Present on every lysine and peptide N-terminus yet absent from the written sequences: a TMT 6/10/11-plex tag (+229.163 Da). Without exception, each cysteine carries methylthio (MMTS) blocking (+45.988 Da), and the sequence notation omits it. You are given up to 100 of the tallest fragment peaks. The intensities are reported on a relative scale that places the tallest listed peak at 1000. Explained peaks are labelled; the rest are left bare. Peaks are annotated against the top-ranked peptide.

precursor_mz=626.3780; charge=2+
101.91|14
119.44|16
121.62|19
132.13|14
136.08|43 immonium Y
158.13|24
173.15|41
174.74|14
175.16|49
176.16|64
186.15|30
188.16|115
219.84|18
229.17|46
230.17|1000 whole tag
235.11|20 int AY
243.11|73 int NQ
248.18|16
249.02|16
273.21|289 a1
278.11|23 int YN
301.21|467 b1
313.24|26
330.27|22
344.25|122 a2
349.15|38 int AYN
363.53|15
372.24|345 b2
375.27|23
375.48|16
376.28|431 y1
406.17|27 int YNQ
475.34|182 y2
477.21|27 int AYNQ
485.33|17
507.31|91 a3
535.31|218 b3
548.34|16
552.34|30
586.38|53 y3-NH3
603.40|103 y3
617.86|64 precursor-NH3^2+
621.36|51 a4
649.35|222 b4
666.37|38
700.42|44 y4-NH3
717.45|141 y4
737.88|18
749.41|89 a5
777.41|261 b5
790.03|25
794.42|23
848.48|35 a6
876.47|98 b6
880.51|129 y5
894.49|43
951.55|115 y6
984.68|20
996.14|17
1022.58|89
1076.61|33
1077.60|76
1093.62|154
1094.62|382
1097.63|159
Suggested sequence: AAYNQVK (near certain, 99%)
Mods: only the fixed ones
Theoretical neutral mass: 1250.7389 Da
Error: +2.1 ppm

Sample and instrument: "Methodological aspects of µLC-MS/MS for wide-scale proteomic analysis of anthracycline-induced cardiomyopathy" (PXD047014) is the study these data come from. This sample is of Oryctolagus cuniculus origin. LV myocardium lysed in SDC/urea, TCEP/MMTS, acetone precipitation, Lys-C/trypsin digestion, TMT 10-plex labelling and pooling, high-pH reversed-phase fractionation, microflow (HALO C18, 1 mm) or nanoflow LC on Q Exactive Plus, positive mode MS2. Recorded for this sample: strain: New Zealand White; material: left ventricular myocardium; tmt channels: daunorubicin-treated and saline control, 3 animals each. Cleavage enzyme: trypsin. Fragmented using HCD.